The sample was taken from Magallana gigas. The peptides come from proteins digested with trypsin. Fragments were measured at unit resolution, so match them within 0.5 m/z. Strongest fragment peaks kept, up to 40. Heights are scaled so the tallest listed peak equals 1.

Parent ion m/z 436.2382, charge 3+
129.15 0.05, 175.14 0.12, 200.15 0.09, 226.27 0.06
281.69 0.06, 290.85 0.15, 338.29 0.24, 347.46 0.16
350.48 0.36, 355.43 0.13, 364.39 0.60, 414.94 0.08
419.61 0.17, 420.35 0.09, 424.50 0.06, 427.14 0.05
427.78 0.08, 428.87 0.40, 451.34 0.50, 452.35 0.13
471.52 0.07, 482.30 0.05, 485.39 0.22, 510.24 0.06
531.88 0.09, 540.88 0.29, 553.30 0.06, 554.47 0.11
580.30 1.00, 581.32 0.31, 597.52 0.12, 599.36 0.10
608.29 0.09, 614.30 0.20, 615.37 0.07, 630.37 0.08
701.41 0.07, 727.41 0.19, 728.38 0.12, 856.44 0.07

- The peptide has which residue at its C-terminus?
  Arginine, R.

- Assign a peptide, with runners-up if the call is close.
  AKEGDLLEIYR
How sure: high, 99%

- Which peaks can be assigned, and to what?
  {"175.14": "y1", "200.15": "b2", "226.27": "y3++", "290.85": "y4++", "338.29": "y2", "347.46": "y5++", "355.43": "b7-H2O++", "364.39": "b7++", "428.87": "b8++", "451.34": "y3", "452.35": "y3 13C", "485.39": "b9++", "554.47": "y9++", "580.30": "y4", "581.32": "y4 13C", "614.30": "b6", "615.37": "b6 13C", "727.41": "b7", "856.44": "b8"}

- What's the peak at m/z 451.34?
  m/z 451.34: y3, the last 3 residues (IYR), charge 1+.

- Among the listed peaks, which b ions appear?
  b2, b6, b7, b8 and b9.